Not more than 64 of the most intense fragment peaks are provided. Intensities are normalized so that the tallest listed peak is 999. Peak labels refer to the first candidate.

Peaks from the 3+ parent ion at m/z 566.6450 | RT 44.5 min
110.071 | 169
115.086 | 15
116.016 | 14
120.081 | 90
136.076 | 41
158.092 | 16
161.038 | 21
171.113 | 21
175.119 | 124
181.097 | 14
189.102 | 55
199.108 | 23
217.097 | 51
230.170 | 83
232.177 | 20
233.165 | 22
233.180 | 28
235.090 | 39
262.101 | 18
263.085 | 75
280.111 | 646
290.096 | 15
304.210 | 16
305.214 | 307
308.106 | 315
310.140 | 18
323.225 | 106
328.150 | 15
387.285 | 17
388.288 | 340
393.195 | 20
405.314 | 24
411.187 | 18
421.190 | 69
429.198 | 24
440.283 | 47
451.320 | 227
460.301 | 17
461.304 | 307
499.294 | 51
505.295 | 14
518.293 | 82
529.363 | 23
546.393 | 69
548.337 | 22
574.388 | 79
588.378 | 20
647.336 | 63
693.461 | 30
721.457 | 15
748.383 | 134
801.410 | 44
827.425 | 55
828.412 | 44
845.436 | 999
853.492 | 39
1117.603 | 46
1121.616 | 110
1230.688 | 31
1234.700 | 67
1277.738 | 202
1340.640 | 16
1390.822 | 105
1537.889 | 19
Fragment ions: {"845.436": "y7", "280.111": "a2", "308.106": "b2", "305.214": "tag ion", "1277.738": "y8", "748.383": "y6", "175.119": "y1", "1390.822": "y9", "120.081": "Imm-F", "518.293": "y4", "546.393": "internal-IK[+304.2071]", "421.190": "b3", "647.336": "y5", "827.425": "y7-18", "828.412": "y7-17", "853.492": "b4", "693.461": "internal-FIK[+304.2071]", "429.198": "internal-PTET", "199.108": "internal-PT", "171.113": "internal-PT-28", "393.195": "a3", "1537.889": "y10", "310.140": "internal-PTE-18", "158.092": "y1-17", "290.096": "b2-18", "328.150": "internal-PTE", "181.097": "internal-PT-18"}
Call: C[+57.0215]FIK[+304.2071]PTETLER
Confidence in the match: near certain, 99%
Other possibilities: n/a
PTMs: carbamidomethylation on C1 and a TMTpro tag on K4
Molecular formula: C69[13C]7H125N17[15N]2O22S
Theoretical neutral mass: 1696.9143 Da
Mass error: -0.7 ppm
Cleavages seen: 8 of 10
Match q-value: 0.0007
Source protein: C-type lectin domain containing 16A (Clec16a, A0A8I5ZW56)
Protein positions: 362-372

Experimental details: organism=Rattus norvegicus. Recorded for this sample: material: hippocampus; time: young adult (8 weeks old at start); tmt mix: ethanol gavage and water gavage rats; fraction: 23. Protein cleavage by trypsin. The instrument in this experiment was Q Exactive HF.